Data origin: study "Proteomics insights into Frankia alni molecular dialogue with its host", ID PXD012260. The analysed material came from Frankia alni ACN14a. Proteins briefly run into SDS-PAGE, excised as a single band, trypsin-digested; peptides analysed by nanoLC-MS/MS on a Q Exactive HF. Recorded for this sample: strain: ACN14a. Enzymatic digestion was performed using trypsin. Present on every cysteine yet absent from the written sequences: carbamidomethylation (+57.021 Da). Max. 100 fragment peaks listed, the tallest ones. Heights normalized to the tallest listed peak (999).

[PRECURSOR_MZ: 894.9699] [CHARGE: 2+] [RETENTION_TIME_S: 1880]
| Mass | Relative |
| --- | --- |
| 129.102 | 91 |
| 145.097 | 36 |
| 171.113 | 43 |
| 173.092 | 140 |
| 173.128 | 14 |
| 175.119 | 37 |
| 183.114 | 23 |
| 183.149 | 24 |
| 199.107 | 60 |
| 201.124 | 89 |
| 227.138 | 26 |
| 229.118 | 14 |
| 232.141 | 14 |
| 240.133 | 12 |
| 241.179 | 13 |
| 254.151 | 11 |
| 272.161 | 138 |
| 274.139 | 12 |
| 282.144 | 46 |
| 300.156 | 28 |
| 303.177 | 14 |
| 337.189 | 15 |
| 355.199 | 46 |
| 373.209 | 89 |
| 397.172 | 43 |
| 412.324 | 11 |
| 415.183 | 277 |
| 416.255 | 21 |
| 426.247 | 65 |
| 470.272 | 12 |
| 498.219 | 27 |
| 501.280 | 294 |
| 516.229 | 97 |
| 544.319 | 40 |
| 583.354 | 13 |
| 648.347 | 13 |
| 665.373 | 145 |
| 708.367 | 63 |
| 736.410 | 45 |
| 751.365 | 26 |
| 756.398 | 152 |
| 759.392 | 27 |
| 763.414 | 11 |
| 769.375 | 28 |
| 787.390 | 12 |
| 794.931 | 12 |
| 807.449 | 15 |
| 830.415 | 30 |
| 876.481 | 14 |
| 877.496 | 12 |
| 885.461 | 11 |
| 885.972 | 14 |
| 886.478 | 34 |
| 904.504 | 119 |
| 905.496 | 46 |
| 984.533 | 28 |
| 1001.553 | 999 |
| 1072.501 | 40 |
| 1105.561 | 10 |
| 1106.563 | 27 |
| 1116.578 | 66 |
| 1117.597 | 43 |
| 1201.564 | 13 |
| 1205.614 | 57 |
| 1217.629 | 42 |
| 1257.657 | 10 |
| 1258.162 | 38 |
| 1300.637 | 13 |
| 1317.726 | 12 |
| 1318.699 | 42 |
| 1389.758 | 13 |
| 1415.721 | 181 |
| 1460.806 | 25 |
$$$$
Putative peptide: TAVTPTTDPPAAPAAPGPR isolated at M+1 (prob. 90%); or ARELLDRFDLADAAGR (prob. 5%)
Formula: C78H126N22O26 | Matched intensity: 74% | Bonds covered: 12 of 18 | Precursor neutral mass: 1787.925 Da (M+1 peak) | Residues whose order the peaks leave open: T1-A2, P5-T6, P13-A15, P16-P18
Annotation for the leading candidate:
m/z 175.119: y1
m/z 426.247: y4
m/z 665.373: y7
m/z 736.410: y8
m/z 807.449: y9
m/z 904.504: y10
m/z 1001.553: y11
m/z 501.280: y11(2+)
m/z 1116.578: y12
m/z 1217.629: y13
m/z 1415.721: y15
m/z 708.367: y15(2+)
m/z 173.092: b2
m/z 272.161: b3
m/z 373.209: b4
m/z 787.390: b8
m/z 648.347: y7-NH3
m/z 984.533: y11-NH3
m/z 254.151: b3-H2O
m/z 355.199: b4-H2O
m/z 769.375: b8-H2O
m/z 1105.561: b12-H2O
m/z 145.097: a2
m/z 759.392: a8
m/z 885.461: precursor-H2O(2+)
m/z 171.113: internal-AV
m/z 173.128: internal-VT-CO
m/z 183.114: internal-VT-H2O
m/z 199.107: internal-TP
m/z 201.124: internal-VT
m/z 240.133: internal-PAA
m/z 282.144: internal-TPT-H2O
m/z 300.156: internal-TPT
m/z 337.189: internal-PPAA
m/z 415.183: internal-PTTD
m/z 1106.563: b12-H2O isotope